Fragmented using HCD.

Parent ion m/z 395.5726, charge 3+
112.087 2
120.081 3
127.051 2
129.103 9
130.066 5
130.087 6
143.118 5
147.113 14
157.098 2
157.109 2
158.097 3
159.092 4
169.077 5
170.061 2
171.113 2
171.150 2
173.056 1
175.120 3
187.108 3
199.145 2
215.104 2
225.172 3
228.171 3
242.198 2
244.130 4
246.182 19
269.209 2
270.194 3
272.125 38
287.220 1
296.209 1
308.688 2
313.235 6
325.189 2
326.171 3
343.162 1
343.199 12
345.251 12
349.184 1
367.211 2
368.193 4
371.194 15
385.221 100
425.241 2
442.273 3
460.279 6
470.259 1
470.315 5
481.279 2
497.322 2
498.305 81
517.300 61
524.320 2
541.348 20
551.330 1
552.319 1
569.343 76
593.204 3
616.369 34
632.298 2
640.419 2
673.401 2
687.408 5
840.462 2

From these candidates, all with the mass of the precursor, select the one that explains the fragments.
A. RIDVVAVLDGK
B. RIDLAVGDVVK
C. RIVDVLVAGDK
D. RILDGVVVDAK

The answer is B, RIDLAVGDVVK. Number of matched b and y ions: 3 for A, 13 for B, 2 for C and 4 for D.

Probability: 0.99
Annotation:
- y1, 147.113
- y2, 246.182
- y3, 345.251
- y4, 460.279
- y5, 517.300
- y6, 616.369
- y6++, 308.688
- y7, 687.408
- b2, 270.194
- b3, 385.221
- b4, 498.305
- b5, 569.343
- b8, 840.462
- y1-H2O, 129.103
- y1-NH3, 130.087
- y2-H2O, 228.171
- y4-H2O, 442.273
- b3-H2O, 367.211
- b3-NH3, 368.193
- b4-NH3, 481.279
- b5-H2O, 551.330
- b5-NH3, 552.319
- a2, 242.198
- a5, 541.348
- int(AV-CO), 143.118
- int(VG), 157.098
- int(AV), 171.113
- int(VV-CO), 171.150
- int(GD), 173.056
- int(DV-CO), 187.108
- int(VV), 199.145
- int(DV), 215.104
- int(VGD), 272.125
- int(AVGD), 343.162
- int(VGDV), 371.194
- R-NH3 immonium, 112.087